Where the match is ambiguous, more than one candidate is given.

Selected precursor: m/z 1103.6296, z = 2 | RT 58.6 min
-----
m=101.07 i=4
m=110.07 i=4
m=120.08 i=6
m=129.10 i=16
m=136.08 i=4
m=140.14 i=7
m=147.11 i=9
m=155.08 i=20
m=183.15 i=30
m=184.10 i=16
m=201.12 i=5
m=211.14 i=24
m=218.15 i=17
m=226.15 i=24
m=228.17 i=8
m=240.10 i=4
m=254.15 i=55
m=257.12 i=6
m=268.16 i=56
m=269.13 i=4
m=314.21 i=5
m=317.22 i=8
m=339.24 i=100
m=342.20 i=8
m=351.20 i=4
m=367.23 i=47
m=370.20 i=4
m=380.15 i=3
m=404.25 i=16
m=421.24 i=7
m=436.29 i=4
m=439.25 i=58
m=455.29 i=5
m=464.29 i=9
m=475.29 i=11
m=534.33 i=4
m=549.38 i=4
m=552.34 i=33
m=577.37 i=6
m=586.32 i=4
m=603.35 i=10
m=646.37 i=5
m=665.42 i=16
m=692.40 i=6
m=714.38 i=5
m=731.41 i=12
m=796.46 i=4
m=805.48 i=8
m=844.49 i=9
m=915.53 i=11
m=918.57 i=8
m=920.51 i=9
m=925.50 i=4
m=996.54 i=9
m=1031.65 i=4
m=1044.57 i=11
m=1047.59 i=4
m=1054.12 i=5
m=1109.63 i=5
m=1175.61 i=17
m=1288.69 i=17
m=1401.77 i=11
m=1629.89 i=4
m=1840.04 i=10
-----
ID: LPGVPIK(+100.02)IIMEAIQQASVAK, almost certain, 99%
Precursor mass error: +0.2 ppm | Explained intensity: 86% | Neutral mass: 2205.245 Da | Order not shown by the fragments: L1-P2
What each peak is: 147.11: y1, 218.15: y2, 317.22: y3, 404.25: y4, 475.29: y5, 603.35: y6, 731.41: y7, 844.49: y8, 915.53: y9, 1044.57: y10, 1175.61: y11, 1288.69: y12, 1401.77: y13, 1629.89: y14, 1840.04: y16, 920.51: y16++, 211.14: b2, 268.16: b3, 367.23: b4, 464.29: b5, 577.37: b6, 805.48: b7, 918.57: b8, 1031.65: b9, 646.37: b11++, 129.10: y1-H2O, 201.12: y2-NH3, 586.32: y6-NH3, 714.38: y7-NH3, 183.15: a2, 339.24: a4, 436.29: a5, 549.38: a6, 155.08: int PG, 254.15: int PGV, 257.12: int QQ, 314.21: int IK(+100.02)-CO, 342.20: int IK(+100.02), 351.20: int PGVP, 439.25: int PIK(+100.02), 455.29: int IK(+100.02)I, 552.34: int PIK(+100.02)I, 665.42: int PIK(+100.02)II, 692.40: int PGVPIK(+100.02), 796.46: int PIK(+100.02)IIM, 101.07: immonium Q

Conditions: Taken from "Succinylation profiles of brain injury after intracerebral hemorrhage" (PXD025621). The specimen is from Mus musculus. Recorded for this sample: strain: C57BL/6; material: brain tissue; treatment: sham (saline injection); time: 3 days after surgery; extract: succinyllysine-enriched peptides. enzyme=trypsin. Instrument: Q Exactive HF (fragmentation by HCD).